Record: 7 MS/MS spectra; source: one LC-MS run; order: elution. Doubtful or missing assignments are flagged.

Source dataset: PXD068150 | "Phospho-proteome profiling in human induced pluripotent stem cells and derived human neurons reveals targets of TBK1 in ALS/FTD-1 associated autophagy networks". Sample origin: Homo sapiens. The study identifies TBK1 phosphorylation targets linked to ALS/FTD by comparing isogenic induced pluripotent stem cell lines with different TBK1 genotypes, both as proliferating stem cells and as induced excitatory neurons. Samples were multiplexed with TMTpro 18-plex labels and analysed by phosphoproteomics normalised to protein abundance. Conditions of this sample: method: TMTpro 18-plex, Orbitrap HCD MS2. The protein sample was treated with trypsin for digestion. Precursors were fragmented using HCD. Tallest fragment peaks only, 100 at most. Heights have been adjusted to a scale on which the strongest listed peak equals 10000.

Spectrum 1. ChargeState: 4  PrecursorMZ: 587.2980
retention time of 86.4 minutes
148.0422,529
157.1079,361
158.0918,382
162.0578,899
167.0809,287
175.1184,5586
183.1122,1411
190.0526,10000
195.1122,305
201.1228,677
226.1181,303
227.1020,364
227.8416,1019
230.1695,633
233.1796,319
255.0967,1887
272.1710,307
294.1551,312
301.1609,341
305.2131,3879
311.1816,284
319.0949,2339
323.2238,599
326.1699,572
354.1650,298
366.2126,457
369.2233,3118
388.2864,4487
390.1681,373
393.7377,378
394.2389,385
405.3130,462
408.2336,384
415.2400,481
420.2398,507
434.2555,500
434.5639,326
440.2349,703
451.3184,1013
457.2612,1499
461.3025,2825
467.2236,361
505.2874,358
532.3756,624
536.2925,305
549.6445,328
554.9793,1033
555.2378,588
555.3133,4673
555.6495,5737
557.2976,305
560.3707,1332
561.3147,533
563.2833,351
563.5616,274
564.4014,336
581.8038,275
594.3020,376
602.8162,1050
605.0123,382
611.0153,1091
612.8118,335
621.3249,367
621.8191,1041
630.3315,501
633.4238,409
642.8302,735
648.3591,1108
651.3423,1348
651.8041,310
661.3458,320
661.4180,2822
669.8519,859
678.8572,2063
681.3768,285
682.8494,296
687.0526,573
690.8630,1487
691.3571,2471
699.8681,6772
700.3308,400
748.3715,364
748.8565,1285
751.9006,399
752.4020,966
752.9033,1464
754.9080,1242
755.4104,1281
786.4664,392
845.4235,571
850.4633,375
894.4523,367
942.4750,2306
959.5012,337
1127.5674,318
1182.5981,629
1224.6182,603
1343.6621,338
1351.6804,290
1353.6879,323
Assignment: (ac)-M(ox)EVK(tmtpro)PPPGRPQPDS(ph)GRR
Posterior probability: 99%
Interpreted peaks: 175.12 y1 | 555.24 y4 | 651.80 y11 2+ | 700.33 y12 2+ | 467.22 y12 3+ | 748.86 y13 2+ | 190.05 b1 | 319.09 b2 | 850.46 b4 | 157.11 y1-H2O | 158.09 y1-NH3 | 457.26 y4-H3PO4 | 894.45 y8-H3PO4 | 602.82 y11-H3PO4 2+ | 651.34 y12-H3PO4 2+ | 699.87 y13-H3PO4 2+ | 255.10 b2-CH4SO | 354.17 b3-CH4SO | 786.47 b4-CH4SO | 162.06 a1 | 390.17 a3 | 311.18 internal-PGR | 408.23 internal-PPGR | 505.29 internal-PPPGR | 536.29 internal-PGRPQ | 661.42 internal-EVK(tmtpro) | 305.21 intact tag

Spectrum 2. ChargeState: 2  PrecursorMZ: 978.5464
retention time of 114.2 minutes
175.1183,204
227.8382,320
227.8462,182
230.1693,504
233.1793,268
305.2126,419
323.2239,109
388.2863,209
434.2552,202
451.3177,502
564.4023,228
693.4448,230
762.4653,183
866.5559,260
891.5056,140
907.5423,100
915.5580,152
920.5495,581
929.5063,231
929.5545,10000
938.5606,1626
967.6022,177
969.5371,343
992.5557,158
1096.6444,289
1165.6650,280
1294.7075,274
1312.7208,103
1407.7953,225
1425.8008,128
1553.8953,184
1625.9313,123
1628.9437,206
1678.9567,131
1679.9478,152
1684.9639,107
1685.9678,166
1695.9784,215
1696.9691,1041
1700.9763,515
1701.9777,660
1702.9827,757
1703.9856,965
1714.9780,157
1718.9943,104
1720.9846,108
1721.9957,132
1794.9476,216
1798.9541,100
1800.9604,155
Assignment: (tmtpro)-EK(tmtpro)TES(ph)ELK(tmtpro)
Posterior probability: 99%
Interpreted peaks: 451.32 y1 | 564.40 y2 | 693.44 y3 | 434.26 b1 | 866.56 b2 | 967.60 b3 | 1096.64 b4 | 762.47 y4-H3PO4 | 891.51 y5-H3PO4 | 992.56 y6-H3PO4 | 1165.67 b5-H3PO4 | 1294.71 b6-H3PO4 | 1407.80 b7-H3PO4 | 929.55 parent-H3PO4 2+ | 969.54 parent-H2O 2+ | 305.21 intact tag

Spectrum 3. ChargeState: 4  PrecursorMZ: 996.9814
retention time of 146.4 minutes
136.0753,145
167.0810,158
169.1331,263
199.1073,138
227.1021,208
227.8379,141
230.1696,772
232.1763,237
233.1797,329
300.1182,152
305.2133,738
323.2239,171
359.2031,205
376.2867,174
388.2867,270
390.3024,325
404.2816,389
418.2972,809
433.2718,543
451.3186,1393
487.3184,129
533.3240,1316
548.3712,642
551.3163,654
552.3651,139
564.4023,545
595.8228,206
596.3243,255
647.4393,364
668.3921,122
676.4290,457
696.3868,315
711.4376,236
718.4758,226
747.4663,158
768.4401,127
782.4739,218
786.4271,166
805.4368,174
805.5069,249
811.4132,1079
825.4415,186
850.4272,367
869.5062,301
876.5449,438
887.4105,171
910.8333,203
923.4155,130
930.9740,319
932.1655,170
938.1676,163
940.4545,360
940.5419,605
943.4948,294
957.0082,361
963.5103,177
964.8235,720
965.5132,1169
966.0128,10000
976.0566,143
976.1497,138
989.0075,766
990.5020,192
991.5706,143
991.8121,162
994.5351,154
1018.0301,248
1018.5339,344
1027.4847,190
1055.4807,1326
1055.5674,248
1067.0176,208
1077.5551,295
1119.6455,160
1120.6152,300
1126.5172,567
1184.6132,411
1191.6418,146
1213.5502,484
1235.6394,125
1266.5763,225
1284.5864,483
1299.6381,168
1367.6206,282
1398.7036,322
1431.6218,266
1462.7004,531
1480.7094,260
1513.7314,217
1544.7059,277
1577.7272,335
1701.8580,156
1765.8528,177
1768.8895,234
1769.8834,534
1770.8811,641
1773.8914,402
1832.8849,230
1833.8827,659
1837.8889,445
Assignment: (tmtpro)-VM(ox)PSDLNLM(ox)ADNSQPENEK(tmtpro)EASGGDS(ph)PK(tmtpro)
Posterior probability: 80%
Alternative assignments: (tmtpro)-VM(ox)PSDLNLM(ox)ADNSQPENEK(tmtpro)EAS(ph)GGDSPK(tmtpro) - 10%
The peaks do not settle the modification site.
Interpreted peaks for the first candidate: 451.32 y1 | 548.37 y2 | 887.41 y5 | 1067.02 y14 2+ | 404.28 b1 | 551.32 b2 | 850.43 b5 | 963.51 b6 | 1077.56 b7 | 1018.03 y14-H3PO4 2+ | 1462.70 y22-H3PO4 2+ | 487.32 b2-CH4SO | 786.43 b5-CH4SO | 376.29 a1 | 305.21 intact tag | 1018.53 y14-H3PO4 2+ isotope

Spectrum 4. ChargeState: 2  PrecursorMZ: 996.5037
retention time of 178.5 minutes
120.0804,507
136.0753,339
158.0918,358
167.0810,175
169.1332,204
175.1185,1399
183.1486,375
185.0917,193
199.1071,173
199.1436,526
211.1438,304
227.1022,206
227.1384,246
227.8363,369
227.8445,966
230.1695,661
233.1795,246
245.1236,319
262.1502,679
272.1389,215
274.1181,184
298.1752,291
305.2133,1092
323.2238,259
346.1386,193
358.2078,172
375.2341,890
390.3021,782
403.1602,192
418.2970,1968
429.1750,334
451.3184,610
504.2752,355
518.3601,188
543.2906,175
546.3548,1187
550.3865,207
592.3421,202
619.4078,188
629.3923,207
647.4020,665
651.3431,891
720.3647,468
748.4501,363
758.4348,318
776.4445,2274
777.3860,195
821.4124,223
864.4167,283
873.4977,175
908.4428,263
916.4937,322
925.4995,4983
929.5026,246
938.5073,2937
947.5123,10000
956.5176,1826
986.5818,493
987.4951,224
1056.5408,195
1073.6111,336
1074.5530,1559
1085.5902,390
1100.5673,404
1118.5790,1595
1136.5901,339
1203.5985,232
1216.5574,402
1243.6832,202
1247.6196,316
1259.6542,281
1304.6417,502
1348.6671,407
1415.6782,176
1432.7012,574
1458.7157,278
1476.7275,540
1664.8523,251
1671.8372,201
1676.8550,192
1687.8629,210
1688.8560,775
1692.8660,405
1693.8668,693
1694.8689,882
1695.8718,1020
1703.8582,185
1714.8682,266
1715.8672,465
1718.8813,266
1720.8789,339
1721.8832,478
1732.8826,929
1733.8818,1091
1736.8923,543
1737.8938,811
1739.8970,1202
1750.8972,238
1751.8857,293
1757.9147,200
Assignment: (tmtpro)-LQTEPLSTS(ph)FEISR
Posterior probability: 95%
Interpreted peaks: 175.12 y1 | 262.15 y2 | 375.23 y3 | 504.28 y4 | 651.34 y5 | 1216.56 y10 | 418.30 b1 | 546.35 b2 | 647.40 b3 | 776.44 b4 | 873.50 b5 | 986.58 b6 | 1073.61 b7 | 158.09 y1-NH3 | 245.12 y2-NH3 | 358.21 y3-NH3 | 720.36 y6-H3PO4 | 821.41 y7-H3PO4 | 908.44 y8-H3PO4 | 1118.58 y10-H3PO4 | 1247.62 y11-H3PO4 | 1348.67 y12-H3PO4 | 1476.73 y13-H3PO4 | 629.39 b3-H2O | 758.43 b4-H2O | 1243.68 b9-H3PO4 | 390.30 a1 | 518.36 a2 | 619.41 a3 | 748.45 a4 | 947.51 parent-H3PO4 2+ | 987.50 parent-H2O 2+ | 183.15 internal-PL-CO | 199.11 internal-EP-CO | 211.14 internal-PL | 227.10 internal-EP | 298.18 internal-PLS | 120.08 F immonium | 305.21 intact tag

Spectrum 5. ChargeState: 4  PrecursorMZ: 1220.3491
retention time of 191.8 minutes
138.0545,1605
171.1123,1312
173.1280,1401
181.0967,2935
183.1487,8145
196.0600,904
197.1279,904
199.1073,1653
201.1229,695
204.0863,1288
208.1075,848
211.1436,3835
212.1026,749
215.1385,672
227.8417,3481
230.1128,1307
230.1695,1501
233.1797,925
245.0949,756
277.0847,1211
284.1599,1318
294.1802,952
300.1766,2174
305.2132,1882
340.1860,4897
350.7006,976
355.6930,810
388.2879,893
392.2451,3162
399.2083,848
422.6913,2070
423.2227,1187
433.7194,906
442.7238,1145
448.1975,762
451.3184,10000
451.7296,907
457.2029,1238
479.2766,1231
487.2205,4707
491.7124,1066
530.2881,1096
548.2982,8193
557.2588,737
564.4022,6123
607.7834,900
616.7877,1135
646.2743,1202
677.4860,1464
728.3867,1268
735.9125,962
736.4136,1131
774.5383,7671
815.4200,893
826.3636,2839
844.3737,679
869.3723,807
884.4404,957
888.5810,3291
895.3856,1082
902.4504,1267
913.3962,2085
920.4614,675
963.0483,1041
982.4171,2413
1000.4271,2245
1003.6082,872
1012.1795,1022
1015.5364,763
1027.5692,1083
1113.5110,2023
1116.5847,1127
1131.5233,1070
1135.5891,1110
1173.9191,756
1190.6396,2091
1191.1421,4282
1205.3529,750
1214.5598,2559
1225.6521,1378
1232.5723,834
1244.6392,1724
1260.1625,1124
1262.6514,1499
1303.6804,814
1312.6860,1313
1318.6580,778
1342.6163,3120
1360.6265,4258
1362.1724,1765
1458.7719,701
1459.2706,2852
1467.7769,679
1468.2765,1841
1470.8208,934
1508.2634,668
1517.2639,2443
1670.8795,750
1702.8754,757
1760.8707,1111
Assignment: (tmtpro)-SSS(ph)PTSSLTQPIEM(ox)PTLSSS(ph)PTEERPTVGPGQQDNPLLK(tmtpro)
Posterior probability: 50%
Alternative assignments: (tmtpro)-SSS(ph)PTSSLTQPIEM(ox)PTLS(ph)SSPTEERPTVGPGQQDNPLLK(tmtpro) - 15%; (tmtpro)-SSS(ph)PTSSLTQPIEM(ox)PTLSS(ph)SPTEERPTVGPGQQDNPLLK(tmtpro) - 10%; (tmtpro)-SSS(ph)PTSSLTQPIEM(ox)PT(ph)LSSSPTEERPTVGPGQQDNPLLK(tmtpro) - 5%; another sequence or form - 20%
The peaks do not settle the modification site.
Interpreted peaks for the first candidate: 451.32 y1 | 564.40 y2 | 677.49 y3 | 774.54 y4 | 888.58 y5 | 1003.61 y6 | 1470.82 y11 | 735.91 y11 2+ | 1190.64 y19 2+ | 392.25 b1 | 479.28 b2 | 646.27 b3 | 844.37 b5 | 1131.52 b8 | 1232.57 b9 | 1360.63 b10 | 1467.78 y25-H3PO4 2+ | 548.30 b3-H3PO4 | 826.36 b5-H2O | 913.40 b6-H2O | 920.46 b7-H3PO4 | 1000.43 b7-H2O | 1113.51 b8-H2O | 1214.56 b9-H2O | 1262.65 b10-H3PO4 | 1342.62 b10-H2O | 212.10 internal-GPG | 340.19 internal-PIE | 487.22 internal-PIEM(ox) | 305.21 intact tag | 736.41 y11 2+ isotope | 1191.14 y19 2+ isotope | 1468.28 y25-H3PO4 2+ isotope

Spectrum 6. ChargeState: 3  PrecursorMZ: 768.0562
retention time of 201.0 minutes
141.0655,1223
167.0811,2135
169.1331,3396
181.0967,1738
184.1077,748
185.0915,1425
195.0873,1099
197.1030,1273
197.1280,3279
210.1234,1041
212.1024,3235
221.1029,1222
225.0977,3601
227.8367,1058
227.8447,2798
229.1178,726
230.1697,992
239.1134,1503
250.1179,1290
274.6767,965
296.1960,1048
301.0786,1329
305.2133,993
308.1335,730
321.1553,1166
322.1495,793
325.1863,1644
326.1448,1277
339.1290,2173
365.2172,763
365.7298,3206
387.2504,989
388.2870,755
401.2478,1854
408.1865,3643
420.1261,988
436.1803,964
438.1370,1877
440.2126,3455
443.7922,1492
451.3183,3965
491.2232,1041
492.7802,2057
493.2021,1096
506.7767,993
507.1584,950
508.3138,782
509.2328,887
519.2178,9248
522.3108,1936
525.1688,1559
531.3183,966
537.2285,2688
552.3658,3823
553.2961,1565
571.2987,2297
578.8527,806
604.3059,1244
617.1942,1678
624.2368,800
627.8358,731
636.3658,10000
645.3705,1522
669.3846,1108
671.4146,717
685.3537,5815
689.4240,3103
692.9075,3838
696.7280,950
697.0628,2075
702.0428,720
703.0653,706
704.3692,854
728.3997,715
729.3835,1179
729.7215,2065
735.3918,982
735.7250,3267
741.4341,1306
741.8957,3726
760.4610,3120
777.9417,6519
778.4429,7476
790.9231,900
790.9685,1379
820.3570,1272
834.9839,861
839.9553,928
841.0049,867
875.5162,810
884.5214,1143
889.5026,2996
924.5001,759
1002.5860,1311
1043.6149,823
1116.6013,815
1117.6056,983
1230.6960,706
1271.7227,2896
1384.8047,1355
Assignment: (tmtpro)-SRLS(ph)AIEIDIPVVSHT(ph)T
Posterior probability: 80%
Alternative assignments: (tmtpro)-SRLS(ph)AIEIDIPVVSHTT(ph) - 5%
The peaks do not settle the modification site.
Interpreted peaks for the first candidate: 301.08 y2 | 438.14 y3 | 525.17 y4 | 624.24 y5 | 820.36 y7 | 274.68 b2 2+ | 506.78 b6 2+ | 571.30 b7 2+ | 627.84 b8 2+ | 685.35 b9 2+ | 741.90 b10 2+ | 839.96 b12 2+ | 420.13 y3-H2O | 507.16 y4-H2O | 531.32 b2-NH3 | 365.73 b4-H3PO4 2+ | 401.25 b5-H3PO4 2+ | 1043.61 b7-H3PO4 | 522.31 b7-H3PO4 2+ | 578.85 b8-H3PO4 2+ | 1271.72 b9-H3PO4 | 636.37 b9-H3PO4 2+ | 1384.80 b10-H3PO4 | 692.91 b10-H3PO4 2+ | 741.43 b11-H3PO4 2+ | 790.97 b12-H3PO4 2+ | 924.50 b14-NH3 2+ | 735.39 parent-H3PO4 3+ | 296.20 internal-PVV | 305.21 intact tag

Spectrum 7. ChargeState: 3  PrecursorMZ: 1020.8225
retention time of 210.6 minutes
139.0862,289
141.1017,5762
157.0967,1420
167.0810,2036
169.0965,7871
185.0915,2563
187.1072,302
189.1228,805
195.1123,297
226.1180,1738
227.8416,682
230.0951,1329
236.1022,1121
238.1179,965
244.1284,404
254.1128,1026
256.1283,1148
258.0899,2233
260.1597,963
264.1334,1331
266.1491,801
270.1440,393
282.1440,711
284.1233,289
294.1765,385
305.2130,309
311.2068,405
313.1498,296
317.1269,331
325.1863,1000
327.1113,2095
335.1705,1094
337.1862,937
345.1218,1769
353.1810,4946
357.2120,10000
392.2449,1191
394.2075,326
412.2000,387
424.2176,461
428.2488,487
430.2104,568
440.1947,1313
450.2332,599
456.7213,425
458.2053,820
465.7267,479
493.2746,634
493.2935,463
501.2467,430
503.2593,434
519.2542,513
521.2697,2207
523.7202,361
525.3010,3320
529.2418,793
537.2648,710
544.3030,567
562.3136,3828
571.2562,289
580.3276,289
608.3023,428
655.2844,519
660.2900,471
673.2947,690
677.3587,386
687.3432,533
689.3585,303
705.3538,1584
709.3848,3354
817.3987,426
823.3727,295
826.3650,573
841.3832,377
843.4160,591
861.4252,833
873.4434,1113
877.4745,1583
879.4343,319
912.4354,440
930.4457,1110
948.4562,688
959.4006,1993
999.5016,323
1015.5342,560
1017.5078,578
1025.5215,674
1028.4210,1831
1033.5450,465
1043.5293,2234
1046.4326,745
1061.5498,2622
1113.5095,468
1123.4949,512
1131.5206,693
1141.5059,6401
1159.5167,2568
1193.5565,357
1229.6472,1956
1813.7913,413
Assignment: (tmtpro)-STS(ph)PSDSLPC(cam)SLAGSPAPSPAPSPAPAGL
Posterior probability: 98%
Interpreted peaks: 189.12 y2 | 260.16 y3 | 357.21 y4 | 428.25 y5 | 525.30 y6 | 709.38 y8 | 877.47 y10 | 1061.55 y12 | 1229.65 y14 | 392.24 b1 | 493.29 b2 | 660.29 b3 | 959.40 b6 | 1046.43 b7 | 1159.52 b8 | 562.31 b3-H3PO4 | 826.37 b5-H2O | 861.43 b6-H3PO4 | 948.46 b7-H3PO4 | 1028.42 b7-H2O | 1141.51 b8-H2O | 1813.79 b15-H2O | 1131.52 a8 | 226.12 internal-PAG | 238.12 internal-SPA-H2O | 256.13 internal-SPA | 264.13 internal-PSP-H2O | 266.15 internal-PAP | 282.14 internal-PSP | 313.15 internal-AGSP | 327.11 internal-PC(cam)S-H2O | 337.19 internal-PAPA | 345.12 internal-PC(cam)S | 353.18 internal-SPAP | 394.21 internal-PAPAG | 450.23 internal-PAPSP | 458.21 internal-SLPC(cam) | 521.27 internal-PAPSPA | 529.24 internal-PC(cam)SLA | 537.26 internal-PSPAPS | 305.21 intact tag